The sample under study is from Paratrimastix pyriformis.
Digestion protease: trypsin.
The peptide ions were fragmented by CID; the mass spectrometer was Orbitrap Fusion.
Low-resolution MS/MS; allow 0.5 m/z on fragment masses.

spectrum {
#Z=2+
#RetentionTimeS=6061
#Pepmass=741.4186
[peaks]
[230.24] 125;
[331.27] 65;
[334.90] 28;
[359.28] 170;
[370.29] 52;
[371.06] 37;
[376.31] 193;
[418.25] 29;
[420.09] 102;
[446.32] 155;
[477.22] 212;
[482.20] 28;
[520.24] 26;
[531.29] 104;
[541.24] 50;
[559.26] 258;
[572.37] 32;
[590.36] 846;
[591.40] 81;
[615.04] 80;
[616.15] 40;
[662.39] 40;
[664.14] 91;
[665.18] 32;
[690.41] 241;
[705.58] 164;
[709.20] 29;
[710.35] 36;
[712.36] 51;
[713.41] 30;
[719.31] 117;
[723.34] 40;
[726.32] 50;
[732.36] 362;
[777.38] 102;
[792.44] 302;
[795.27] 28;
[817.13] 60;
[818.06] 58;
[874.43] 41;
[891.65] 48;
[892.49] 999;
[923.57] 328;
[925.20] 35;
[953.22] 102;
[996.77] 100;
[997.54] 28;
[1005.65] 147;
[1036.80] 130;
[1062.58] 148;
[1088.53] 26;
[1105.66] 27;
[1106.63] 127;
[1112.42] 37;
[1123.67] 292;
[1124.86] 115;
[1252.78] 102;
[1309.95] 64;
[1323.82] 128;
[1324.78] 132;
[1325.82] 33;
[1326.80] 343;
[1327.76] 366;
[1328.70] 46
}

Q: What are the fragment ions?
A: 376.31 (y1) | 590.36 (y3) | 705.58 (y4) | 792.44 (y5) | 923.57 (y6) | 1036.80 (y7) | 1123.67 (y8) | 359.28 (b1) | 446.32 (b2) | 559.26 (b3) | 690.41 (b4) | 777.38 (b5) | 892.49 (b6) | 1005.65 (b7) | 1106.63 (b8) | 572.37 (y3-H2O) | 1105.66 (y8-H2O) | 541.24 (b3-H2O) | 874.43 (b6-H2O) | 1088.53 (b8-H2O) | 331.27 (a1) | 418.25 (a2) | 531.29 (a3) | 662.39 (a4) | 732.36 (p-H2O²⁺) | 591.40 (y3 13C) | 1124.86 (y8 13C)

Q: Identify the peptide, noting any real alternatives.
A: (+229.16)-ESLMSDLTK(+229.16) 0.99

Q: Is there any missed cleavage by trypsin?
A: No.